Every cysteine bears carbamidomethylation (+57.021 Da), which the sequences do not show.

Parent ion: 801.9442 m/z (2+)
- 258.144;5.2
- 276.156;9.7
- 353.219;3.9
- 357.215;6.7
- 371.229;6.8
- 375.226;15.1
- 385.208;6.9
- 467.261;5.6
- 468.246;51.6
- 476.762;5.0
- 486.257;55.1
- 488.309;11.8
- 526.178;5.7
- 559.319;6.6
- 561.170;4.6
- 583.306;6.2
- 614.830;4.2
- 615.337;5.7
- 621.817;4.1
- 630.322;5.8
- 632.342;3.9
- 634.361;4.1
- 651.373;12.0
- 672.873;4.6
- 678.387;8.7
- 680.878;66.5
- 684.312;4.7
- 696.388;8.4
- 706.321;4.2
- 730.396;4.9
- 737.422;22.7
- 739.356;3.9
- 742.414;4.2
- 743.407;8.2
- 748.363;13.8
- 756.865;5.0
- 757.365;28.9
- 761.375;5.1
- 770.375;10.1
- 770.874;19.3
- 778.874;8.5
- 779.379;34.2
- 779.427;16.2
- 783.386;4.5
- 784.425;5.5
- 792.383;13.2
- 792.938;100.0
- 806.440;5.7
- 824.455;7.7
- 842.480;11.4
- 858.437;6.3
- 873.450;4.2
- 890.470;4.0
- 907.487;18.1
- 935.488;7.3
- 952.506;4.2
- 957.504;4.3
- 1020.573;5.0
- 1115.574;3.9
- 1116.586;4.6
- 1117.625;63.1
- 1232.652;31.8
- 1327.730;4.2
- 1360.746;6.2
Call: EIKDPLQQYLVEK
How sure: 99%
Modifications: none
Formula: C73H119N17O23
Backbone bonds with an ion: 11 of 12
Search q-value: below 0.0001
Order not fixed by the main ion series: E12-K13
Annotated peaks:
- 258.144;5.2 (y2-H2O)
- 276.156;9.7 (y2)
- 353.219;3.9 (b3-H2O)
- 357.215;6.7 (y3-H2O)
- 371.229;6.8 (b3)
- 375.226;15.1 (y3)
- 385.208;6.9 (unassigned)
- 467.261;5.6 (int. PLQQ)
- 468.246;51.6 (b4-H2O)
- 476.762;5.0 (b8 2+)
- 486.257;55.1 (b4)
- 488.309;11.8 (y4)
- 526.178;5.7 (unassigned)
- 559.319;6.6 (y9 2+)
- 561.170;4.6 (unassigned)
- 583.306;6.2 (b5)
- 614.830;4.2 (b10 2+)
- 615.337;5.7 (b10 2+ iso1)
- 621.817;4.1 (unassigned)
- 630.322;5.8 (int. PLQQY)
- 632.342;3.9 (unassigned)
- 634.361;4.1 (unassigned)
- 651.373;12.0 (y5)
- 672.873;4.6 (unassigned)
- 678.387;8.7 (b6-H2O)
- 680.878;66.5 (y11 2+)
- 684.312;4.7 (unassigned)
- 696.388;8.4 (b6)
- 706.321;4.2 (unassigned)
- 730.396;4.9 (unassigned)
- 737.422;22.7 (y12 2+)
- 739.356;3.9 (unassigned)
- 742.414;4.2 (unassigned)
- 743.407;8.2 (int. PLQQYL)
- 748.363;13.8 (unassigned)
- 756.865;5.0 (unassigned)
- 757.365;28.9 (unassigned)
- 761.375;5.1 (unassigned)
- 770.375;10.1 (unassigned)
- 770.874;19.3 (unassigned)
- 778.874;8.5 (unassigned)
- 779.379;34.2 (unassigned)
- 779.427;16.2 (y6)
- 783.386;4.5 (unassigned)
- 784.425;5.5 (unassigned)
- 792.383;13.2 (unassigned)
- 792.938;100.0 (precursor-H2O 2+)
- 806.440;5.7 (b7-H2O)
- 824.455;7.7 (b7)
- 842.480;11.4 (unassigned)
- 858.437;6.3 (unassigned)
- 873.450;4.2 (unassigned)
- 890.470;4.0 (y7-NH3)
- 907.487;18.1 (y7)
- 935.488;7.3 (b8-NH3)
- 952.506;4.2 (b8)
- 957.504;4.3 (unassigned)
- 1020.573;5.0 (y8)
- 1115.574;3.9 (b9)
- 1116.586;4.6 (b9 iso1)
- 1117.625;63.1 (y9)
- 1232.652;31.8 (y10)
- 1327.730;4.2 (b11)
- 1360.746;6.2 (y11)

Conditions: The analysed material came from Adineta vaga. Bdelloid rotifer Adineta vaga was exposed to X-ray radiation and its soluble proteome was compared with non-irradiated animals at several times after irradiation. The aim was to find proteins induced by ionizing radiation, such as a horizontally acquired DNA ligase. The sample: material: whole animal soluble protein extract. Protease for the digest: trypsin. Data were collected on timsTOF Pro.